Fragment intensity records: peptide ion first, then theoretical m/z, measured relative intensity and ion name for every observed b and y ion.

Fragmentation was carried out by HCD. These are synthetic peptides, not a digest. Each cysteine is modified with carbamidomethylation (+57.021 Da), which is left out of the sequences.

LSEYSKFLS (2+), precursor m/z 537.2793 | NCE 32
106.05 | 43 [y1] / 201.12 | 82 [b2] / 219.13 | 18 [y2] / 330.17 | 15 [b3] / 366.20 | 5 [y3] / 493.23 | 5 [b4] /
494.30 | 29 [y4] / 581.33 | 56 [y5] / 708.36 | 11 [b6] / 744.39 | 60 [y6] / 855.42 | 100 [b7] / 873.44 | 43 [y7] /
960.47 | 72 [y8] / 968.51 | 6 [b8]

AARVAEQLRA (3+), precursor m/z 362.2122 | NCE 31
246.16 | 40 [y2] / 299.18 | 72 [b3] / 359.24 | 77 [y3] / 398.25 | 51 [b4] / 469.29 | 83 [b5] / 471.78 | 45 [y8²⁺] /
487.30 | 100 [y4] / 498.29 | 27 [b9²⁺] / 507.30 | 33 [y9²⁺] / 598.33 | 58 [b6] / 616.34 | 55 [y5]

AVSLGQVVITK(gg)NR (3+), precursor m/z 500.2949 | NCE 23
171.11 | 25 [b2] / 258.14 | 5 [b3] / 289.16 | 3 [y2] / 316.68 | 3 [y4²⁺] / 373.22 | 4 [y5²⁺] / 422.75 | 2 [y6²⁺] /
472.29 | 2 [y7²⁺] / 531.30 | 6 [y3] / 536.32 | 2 [y8²⁺] / 556.31 | 4 [b6] / 564.83 | 23 [y9²⁺] / 621.37 | 9 [y10²⁺] /
632.35 | 21 [y4] / 655.38 | 4 [b7] / 664.89 | 100 [y11²⁺] / 714.42 | 2 [y12²⁺] / 745.43 | 25 [y5] / 754.45 | 2 [b8] /
844.50 | 20 [y6] / 943.57 | 7 [y7] / 1128.65 | 1 [y9]

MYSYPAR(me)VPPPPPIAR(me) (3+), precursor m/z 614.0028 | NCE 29
189.13 | 4 [y1] / 284.18 | 2 [y5²⁺] / 295.11 | 15 [b2] / 332.71 | 6 [y6²⁺] / 381.24 | 8 [y7²⁺] / 382.14 | 7 [b3] /
429.76 | 13 [y8²⁺] / 470.31 | 4 [y4] / 540.27 | 4 [b9²⁺] / 567.36 | 15 [y5] / 588.80 | 4 [b10²⁺] / 637.32 | 1 [b11²⁺] /
648.40 | 54 [y12²⁺] / 664.41 | 17 [y6] / 729.93 | 16 [y13²⁺] / 761.47 | 14 [y7] / 773.45 | 100 [y14²⁺] / 854.98 | 26 [y15²⁺] /
858.52 | 11 [y8] / 883.41 | 3 [b7] / 957.59 | 2 [y9] / 982.48 | 11 [b8]

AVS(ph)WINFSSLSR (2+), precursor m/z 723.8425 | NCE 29
171.11 | 9 [b2] / 175.12 | 7 [y1] / 262.15 | 6 [y2] / 338.11 | 17 [b3] / 375.24 | 4 [y3] / 462.27 | 13 [y4] /
549.30 | 26 [y5] / 696.37 | 34 [y6] / 810.41 | 100 [y7] / 923.49 | 48 [y8] / 1109.57 | 11 [y9] / 1276.57 | 5 [y10]

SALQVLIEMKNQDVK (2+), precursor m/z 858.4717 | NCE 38
147.11 | 63 [y1] / 159.08 | 56 [b2] / 246.18 | 53 [y2] / 272.16 | 100 [b3] / 400.22 | 63 [b4] / 489.27 | 13 [y4] /
499.29 | 45 [b5] / 603.31 | 73 [y5] / 612.37 | 12 [b6] / 731.40 | 42 [y6] / 862.45 | 45 [y7] / 991.49 | 52 [y8] /
1104.57 | 61 [y9] / 1217.66 | 60 [y10] / 1316.72 | 25 [y11]